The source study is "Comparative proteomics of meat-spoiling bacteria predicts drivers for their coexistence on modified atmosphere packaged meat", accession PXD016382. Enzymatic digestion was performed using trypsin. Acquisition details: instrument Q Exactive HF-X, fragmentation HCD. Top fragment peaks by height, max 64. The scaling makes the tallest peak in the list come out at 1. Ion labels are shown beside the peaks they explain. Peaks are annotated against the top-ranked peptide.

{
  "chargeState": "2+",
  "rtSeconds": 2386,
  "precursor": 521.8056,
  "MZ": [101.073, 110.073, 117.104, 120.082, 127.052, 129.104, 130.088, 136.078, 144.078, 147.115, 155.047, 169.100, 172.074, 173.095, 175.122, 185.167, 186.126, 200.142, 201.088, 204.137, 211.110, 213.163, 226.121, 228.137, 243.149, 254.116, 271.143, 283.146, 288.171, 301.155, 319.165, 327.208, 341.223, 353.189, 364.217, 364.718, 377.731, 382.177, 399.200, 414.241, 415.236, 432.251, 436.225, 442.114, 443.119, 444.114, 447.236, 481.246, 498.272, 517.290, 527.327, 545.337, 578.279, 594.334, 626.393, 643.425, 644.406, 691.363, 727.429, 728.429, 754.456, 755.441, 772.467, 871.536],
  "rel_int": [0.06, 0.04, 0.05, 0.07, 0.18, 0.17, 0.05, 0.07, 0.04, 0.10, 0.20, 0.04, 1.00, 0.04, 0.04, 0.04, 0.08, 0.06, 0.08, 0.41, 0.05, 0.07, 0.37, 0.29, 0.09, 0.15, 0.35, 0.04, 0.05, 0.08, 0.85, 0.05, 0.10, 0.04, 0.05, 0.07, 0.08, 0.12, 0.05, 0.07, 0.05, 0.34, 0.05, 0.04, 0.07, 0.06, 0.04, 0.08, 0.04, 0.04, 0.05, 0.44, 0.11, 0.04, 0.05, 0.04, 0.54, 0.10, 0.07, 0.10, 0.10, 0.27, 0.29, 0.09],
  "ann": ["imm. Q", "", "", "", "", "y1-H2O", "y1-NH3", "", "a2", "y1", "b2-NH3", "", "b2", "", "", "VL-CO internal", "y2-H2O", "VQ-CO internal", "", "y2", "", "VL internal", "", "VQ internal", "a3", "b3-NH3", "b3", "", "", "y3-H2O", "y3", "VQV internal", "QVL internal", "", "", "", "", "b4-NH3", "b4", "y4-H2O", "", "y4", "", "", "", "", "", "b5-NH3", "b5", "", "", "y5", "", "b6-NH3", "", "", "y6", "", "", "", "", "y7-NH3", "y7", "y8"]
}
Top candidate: GNVQVLIN[+0.9840]GK
Match confidence: very high, 99%
Modified residues: deamidation on N8
Molecular formula: C45H79N13O15
Precursor error: +14.2 ppm
Intensity explained: 74%
Cleavages seen: 8 of 9